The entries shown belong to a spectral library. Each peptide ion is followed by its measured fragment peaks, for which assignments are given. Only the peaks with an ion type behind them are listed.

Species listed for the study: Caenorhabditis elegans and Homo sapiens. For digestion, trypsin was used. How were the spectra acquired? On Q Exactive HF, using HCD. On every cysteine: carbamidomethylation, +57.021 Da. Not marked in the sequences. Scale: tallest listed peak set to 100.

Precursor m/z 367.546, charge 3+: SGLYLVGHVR
(86.097 100) <immonium L/I>
(110.072 8) <immonium H>
(117.066 6) <a2>
(136.076 38) <immonium Y>
(145.061 7) <b2>
(175.119 20) <y1>
(234.637 4) <y4(2+)>
(258.145 4) <b3>
(274.187 3) <y2>
(284.173 4) <y5(2+)>
(468.269 16) <y4>
(567.337 18) <y5>
(680.420 7) <y6>
(843.487 3) <y7>
Posterior probability: 99%

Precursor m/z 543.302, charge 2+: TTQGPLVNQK
(84.045 46) <immonium Q-NH3>
(84.081 44) <immonium K-NH3>
(86.097 94) <immonium L/I>
(101.071 100) <immonium Q>
(129.102 75) <y1-H2O>
(130.087 67) <y1-NH3>
(147.113 92) <y1>
(175.107 25) <a2>
(185.092 33) <b2-H2O>
(203.103 28) <b2>
(257.160 16) <y2-H2O>
(258.145 23) <y2-NH3>
(313.151 13) <b3-H2O>
(349.714 14) <y6(2+)>
(372.188 15) <y3-NH3>
(389.215 48) <y3>
(488.283 24) <y4>
(698.419 30) <y6>
(755.441 43) <y7>
(866.472 18) <y8-NH3>
Posterior probability: 99%

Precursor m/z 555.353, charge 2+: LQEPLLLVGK
(84.045 4) <immonium E-H2O>
(84.081 5) <immonium K-NH3>
(86.097 100) <immonium L/I>
(101.072 4) <immonium Q>
(102.056 4) <immonium E>
(129.102 8) <y1-H2O>
(130.087 5) <y1-NH3>
(147.113 11) <y1>
(183.150 5) <int. PL-CO>
(186.124 3) <y2-H2O>
(187.108 3) <y2-NH3>
(199.181 3) <int. LL-CO>
(204.134 16) <y2>
(211.144 9) <int. PL>
(214.155 4) <a2>
(225.123 16) <b2-NH3>
(227.176 4) <int. LL>
(230.113 4) <int. QE-CO>
(240.098 3) <int. QE-H2O>
(242.150 38) <b2>
(258.108 8) <int. QE>
(303.202 13) <y3>
(324.228 17) <int. PLL>
(370.256 6) <y7(2+)>
(371.191 7) <b3>
(416.287 13) <y4>
(437.311 13) <int. PLLL>
(451.219 4) <b4-NH3>
(453.273 4) <int. EPLL>
(489.804 5) <y9-H2O(2+)>
(529.373 6) <y5>
(536.381 3) <int. PLLLV>
(564.303 4) <b5-NH3>
(739.509 24) <y7>
(850.546 5) <y8-H2O>
(868.555 9) <y8>
(979.585 4) <y9-NH3>
Posterior probability: 99%